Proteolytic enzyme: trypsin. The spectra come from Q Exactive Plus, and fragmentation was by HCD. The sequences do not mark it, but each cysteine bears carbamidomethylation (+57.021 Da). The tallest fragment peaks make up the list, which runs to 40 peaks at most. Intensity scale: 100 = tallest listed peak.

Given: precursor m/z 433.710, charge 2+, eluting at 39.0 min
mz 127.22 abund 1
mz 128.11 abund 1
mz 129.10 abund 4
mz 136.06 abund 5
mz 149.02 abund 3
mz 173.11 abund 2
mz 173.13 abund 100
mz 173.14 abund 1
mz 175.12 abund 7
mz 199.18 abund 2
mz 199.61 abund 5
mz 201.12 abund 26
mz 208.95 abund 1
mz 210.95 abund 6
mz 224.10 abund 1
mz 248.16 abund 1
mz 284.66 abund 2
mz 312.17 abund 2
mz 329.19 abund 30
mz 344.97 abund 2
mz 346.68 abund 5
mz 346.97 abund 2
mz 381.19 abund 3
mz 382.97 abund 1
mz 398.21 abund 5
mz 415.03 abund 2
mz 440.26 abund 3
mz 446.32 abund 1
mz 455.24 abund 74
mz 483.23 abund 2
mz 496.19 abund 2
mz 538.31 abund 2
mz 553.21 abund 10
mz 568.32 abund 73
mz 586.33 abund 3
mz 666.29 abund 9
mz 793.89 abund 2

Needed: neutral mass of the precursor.
The calculation (m/z − 1.00728) × 2 returns 865.405 Da.

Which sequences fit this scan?
SLIGS(+79.97)PGR (99%)

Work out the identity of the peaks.
a2 (173.13), y5-H3PO4 (455.24), y6-H3PO4 (568.32), y3 (329.19), b2 (201.12), y5 (553.21), y6 (666.29), y1 (175.12), y4-H3PO4++ (199.61), y4-H3PO4 (398.21), y7-H2O++ (381.19), y6-H3PO4++ (284.66), y4 (496.19), y3-NH3 (312.17)

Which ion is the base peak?
The ion a2 gives the peak at m/z 173.13; it corresponds to the first 2 residues (SL), charge 1+, minus CO.

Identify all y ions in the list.
y1, y3, y4, y5 and y6.

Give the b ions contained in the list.
b2.